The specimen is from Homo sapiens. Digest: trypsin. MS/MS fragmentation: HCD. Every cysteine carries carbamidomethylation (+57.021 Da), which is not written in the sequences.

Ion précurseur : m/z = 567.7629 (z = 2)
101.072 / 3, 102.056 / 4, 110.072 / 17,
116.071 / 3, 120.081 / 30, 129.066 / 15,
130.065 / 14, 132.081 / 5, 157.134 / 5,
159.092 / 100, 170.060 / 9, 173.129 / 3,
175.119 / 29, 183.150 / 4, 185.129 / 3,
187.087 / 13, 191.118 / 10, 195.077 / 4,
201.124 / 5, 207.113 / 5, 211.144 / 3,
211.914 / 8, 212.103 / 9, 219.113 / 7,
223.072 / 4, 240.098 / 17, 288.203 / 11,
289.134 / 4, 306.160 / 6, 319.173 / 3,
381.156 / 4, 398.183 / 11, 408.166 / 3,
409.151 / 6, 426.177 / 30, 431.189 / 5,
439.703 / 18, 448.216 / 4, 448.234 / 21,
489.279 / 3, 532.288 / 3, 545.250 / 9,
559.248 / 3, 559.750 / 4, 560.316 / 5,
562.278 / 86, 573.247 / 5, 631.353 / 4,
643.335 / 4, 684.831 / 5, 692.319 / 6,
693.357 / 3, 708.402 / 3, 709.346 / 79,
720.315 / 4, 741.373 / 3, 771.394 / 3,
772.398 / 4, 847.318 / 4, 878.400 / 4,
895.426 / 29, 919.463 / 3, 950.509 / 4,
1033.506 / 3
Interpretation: [Gln->pyro-Glu]-QQWFNCIR
Certainty: almost certain, 99%
Source protein: Neuroepithelial cell-transforming gene 1 protein (NET1, Q7Z628); Position in protein: 490-497; Organism: Homo sapiens; Precursor neutral mass: 1133.511 Da; Stretches of unproven order: Q1-Q2
Assignments: 175.119: y1 | 288.203: y2 | 448.234: y3 | 562.278: y4 | 709.346: y5 | 895.426: y6 | 448.216: y6++ | 240.098: b2 | 426.177: b3 | 573.247: b4 | 847.318: b6 | 545.250: y4-NH3 | 692.319: y5-NH3 | 878.400: y6-NH3 | 439.703: y6-NH3++ | 223.072: b2-NH3 | 408.166: b3-H2O | 409.151: b3-NH3 | 212.103: a2 | 398.183: a3 | 559.248: prec-NH3++ | 101.072: Imm-Q | 120.081: Imm-F | 159.092: Imm-W | 559.750: prec-NH3++ isotope